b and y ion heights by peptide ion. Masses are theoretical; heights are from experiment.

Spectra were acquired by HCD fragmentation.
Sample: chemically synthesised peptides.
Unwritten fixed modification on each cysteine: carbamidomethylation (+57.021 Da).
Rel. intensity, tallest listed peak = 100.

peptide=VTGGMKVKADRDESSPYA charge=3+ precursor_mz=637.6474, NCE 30
    781.386  100 (b(15)^2)
    911.444  19 (b(17)^2)
    350.171  16 (y(3))
    201.123  16 (b(2))
    855.909  13 (y(16)^2)
    906.433  10 (y(17)^2)
    829.912  7 (b(16)^2)
    253.118  5 (y(2))
    737.870  4 (b(14)^2)
    629.832  3 (b(12)^2)
    694.354  3 (b(13)^2)
    798.888  3 (y(14)^2)
    574.302  2 (b(6))
    827.399  2 (y(15)^2)
    733.368  2 (y(13)^2)

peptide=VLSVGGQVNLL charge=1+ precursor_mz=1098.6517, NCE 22
    967.557  100 (b(10))
    740.430  51 (b(8))
    886.499  37 (y(9))
    854.473  32 (b(9))
    700.399  28 (y(7))
    641.362  25 (b(7))
    799.467  17 (y(8))
    643.377  8 (y(6))
    586.356  5 (y(5))
    359.229  2 (y(3))
    458.297  1 (y(4))

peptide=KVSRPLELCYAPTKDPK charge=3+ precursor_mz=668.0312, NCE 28
    879.964  100 (b(15)^2)
    244.166  92 (y(2))
    685.388  17 (y(6))
    659.353  11 (b(11)^2)
    542.303  9 (b(9)^2)
    887.961  6 (y(15)^2)
    147.113  6 (y(1))
    937.496  6 (y(16)^2)
    623.834  6 (b(10)^2)
    1317.698  6 (b(11))
    756.425  6 (y(7))
    919.488  5 (y(8))
    810.483  4 (b(7))
    462.287  4 (b(8)^2)
    923.567  3 (b(8))
    822.451  3 (b(14)^2)
    1246.661  2 (b(10))
    471.304  2 (b(4))
    405.745  2 (b(7)^2)
    766.395  2 (y(13)^2)
    1079.519  2 (y(9))
    343.198  2 (y(6)^2)
    758.403  1 (b(13)^2)
    1083.598  1 (b(9))
    359.193  1 (y(3))
    596.805  1 (y(10)^2)
    928.490  1 (b(16)^2)
    681.441  1 (b(6))
    707.879  1 (b(12)^2)
    378.716  1 (y(7)^2)
    487.287  1 (y(4))
    588.335  1 (y(5))
    540.263  1 (y(9)^2)
    228.171  1 (b(2))

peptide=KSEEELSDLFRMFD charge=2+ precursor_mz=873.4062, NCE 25
    806.887  100 (b(13)^2)
    828.407  41 (y(6))
    918.405  33 (b(8))
    733.353  33 (b(12)^2)
    1030.466  33 (y(8))
    716.346  23 (b(6))
    667.833  20 (b(11)^2)
    568.255  18 (y(4))
    1143.550  16 (y(9))
    715.323  15 (y(5))
    1031.489  15 (b(9))
    603.262  14 (b(5))
    943.434  12 (y(7))
    474.219  11 (b(4))
    1272.593  9 (y(10))
    216.134  9 (b(2))
    345.177  9 (b(3))
    803.378  9 (b(7))
    1178.558  7 (b(10))
    281.113  4 (y(2))
    412.154  4 (y(3))
    1401.635  4 (y(11))
    809.359  3 (y(13)^2)

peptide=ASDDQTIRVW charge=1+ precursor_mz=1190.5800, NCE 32
    802.457  100 (y(6))
    917.484  70 (y(7))
    887.422  32 (b(8))
    986.490  14 (b(9))
    618.237  12 (b(6))
    573.351  6 (y(4))
    1032.511  6 (y(8))
    460.267  6 (y(3))
    389.130  5 (b(4))
    517.189  5 (b(5))

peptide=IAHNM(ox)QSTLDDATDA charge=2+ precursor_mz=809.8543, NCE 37
    205.082  100 (y(2))
    711.324  88 (b(6))
    322.187  69 (b(3))
    899.404  61 (b(8))
    436.230  52 (b(4))
    583.266  46 (b(5))
    306.130  40 (y(3))
    798.356  34 (b(7))
    1242.542  28 (b(11))
    1127.515  24 (b(10))
    564.261  13 (b(10)^2)
    399.682  13 (b(7)^2)
    450.206  12 (b(8)^2)
    1012.488  10 (b(9))

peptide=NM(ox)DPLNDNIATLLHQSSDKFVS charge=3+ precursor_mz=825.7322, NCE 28
    1050.042  100 (y(19)^2)
    262.086  60 (b(2))
    1107.556  56 (y(20)^2)
    377.113  48 (b(3))
    944.974  27 (y(17)^2)
    1001.516  16 (y(18)^2)
    773.417  15 (y(14)^2)
    1034.490  14 (y(9))
    887.952  13 (y(16)^2)
    897.431  12 (y(8))
    1432.743  11 (y(13))
    517.749  9 (y(9)^2)
    830.439  7 (y(15)^2)
    930.362  6 (b(8))
    480.282  6 (y(4))

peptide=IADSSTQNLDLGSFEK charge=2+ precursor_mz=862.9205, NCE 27
    1251.622  100 (y(11))
    1022.515  100 (y(9))
    567.277  99 (y(5))
    680.361  89 (y(6))
    795.388  78 (y(7))
    1150.574  70 (y(10))
    300.155  63 (b(3))
    1338.654  60 (y(12))
    908.472  51 (y(8))
    185.128  48 (b(2))
    1540.713  42 (y(14))
    423.224  40 (y(3))
    1425.686  37 (y(13))
    147.113  28 (y(1))
    387.187  27 (b(4))
    806.378  25 (y(15)^2)
    510.256  25 (y(4))

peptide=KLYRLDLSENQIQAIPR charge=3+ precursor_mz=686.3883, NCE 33
    584.352  100 (y(5))
    175.119  67 (y(1))
    697.436  52 (y(6))
    272.172  50 (y(2))
    456.293  41 (y(4))
    680.865  22 (b(11)^2)
    616.835  19 (b(10)^2)
    789.462  17 (b(6))
    385.256  15 (y(3))
    939.537  11 (y(8))
    559.814  11 (b(9)^2)
    1118.620  10 (b(9))
    395.235  9 (b(6)^2)
    965.031  8 (y(16)^2)
    825.494  8 (y(7))
    1232.663  8 (b(10))
    908.489  7 (y(15)^2)
    495.293  7 (b(8)^2)
    902.546  7 (b(7))
    989.578  6 (b(8))
    242.186  6 (b(2))
    1155.612  5 (y(10))
    451.777  5 (b(7)^2)
    1360.722  4 (b(11))
    801.436  4 (b(13)^2)